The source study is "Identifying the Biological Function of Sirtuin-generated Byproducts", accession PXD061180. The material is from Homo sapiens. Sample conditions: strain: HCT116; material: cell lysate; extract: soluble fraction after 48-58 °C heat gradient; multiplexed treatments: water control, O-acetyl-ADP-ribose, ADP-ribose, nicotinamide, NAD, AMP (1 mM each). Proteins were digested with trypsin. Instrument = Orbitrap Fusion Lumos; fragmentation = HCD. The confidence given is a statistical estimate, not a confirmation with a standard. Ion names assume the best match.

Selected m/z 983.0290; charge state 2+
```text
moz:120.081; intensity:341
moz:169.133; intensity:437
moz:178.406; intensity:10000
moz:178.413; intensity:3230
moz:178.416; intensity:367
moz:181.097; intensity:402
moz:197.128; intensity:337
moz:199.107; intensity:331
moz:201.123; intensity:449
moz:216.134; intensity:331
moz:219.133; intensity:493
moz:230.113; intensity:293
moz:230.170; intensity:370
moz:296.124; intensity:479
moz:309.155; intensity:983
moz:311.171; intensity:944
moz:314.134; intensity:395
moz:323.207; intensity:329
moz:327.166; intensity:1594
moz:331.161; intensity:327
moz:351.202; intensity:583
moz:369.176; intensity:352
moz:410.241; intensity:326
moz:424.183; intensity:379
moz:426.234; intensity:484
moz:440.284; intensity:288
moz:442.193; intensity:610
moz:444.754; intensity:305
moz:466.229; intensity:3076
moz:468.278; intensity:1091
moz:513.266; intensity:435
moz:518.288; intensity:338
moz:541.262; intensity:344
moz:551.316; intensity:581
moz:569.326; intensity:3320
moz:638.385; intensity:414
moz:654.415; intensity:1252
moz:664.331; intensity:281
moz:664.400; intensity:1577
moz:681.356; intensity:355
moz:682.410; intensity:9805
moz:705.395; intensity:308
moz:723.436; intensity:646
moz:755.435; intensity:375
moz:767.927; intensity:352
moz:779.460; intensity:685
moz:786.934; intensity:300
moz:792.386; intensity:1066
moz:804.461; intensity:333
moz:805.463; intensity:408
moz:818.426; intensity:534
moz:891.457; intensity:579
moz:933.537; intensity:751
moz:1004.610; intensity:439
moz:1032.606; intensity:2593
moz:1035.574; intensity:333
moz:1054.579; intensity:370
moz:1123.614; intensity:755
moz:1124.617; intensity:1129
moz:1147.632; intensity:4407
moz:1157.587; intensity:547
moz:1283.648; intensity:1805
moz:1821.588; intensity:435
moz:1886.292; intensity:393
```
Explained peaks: 181.097: internal PT-H2O, 199.107: internal PT, 201.123: y2-H2O, 219.133: y2, 230.113: internal TQ, 296.124: internal DPT-H2O, 309.155: internal PTQ-H2O, 314.134: internal DPT, 327.166: internal PTQ, 351.202: internal PPGV, 369.176: internal PGVD, 426.234: internal PTQV, 440.284: a1, 442.193: internal DPTQ, 466.229: internal PPGVD, 468.278: b1, 513.266: internal PTQVS, 551.316: b2-H2O, 569.326: b2, 654.415: a3, 664.400: b3-H2O, 682.410: b3, 779.460: b4, 818.426: y8, 933.537: b6, 1004.610: a7, 1032.606: b7, 1147.632: b8, 1283.648: y13
Proposed peptide: (+304.21)-YTLPPGVDPTQVSSSL (0.99)
PTMs: a TMTpro tag on the N-terminus; Error: +0.4 ppm; Matched intensity: 59%; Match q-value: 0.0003; Source protein: Heat shock protein beta-1 (HSPB1, P04792); Position in protein: 142-157; Specificity: one end was not made by the enzyme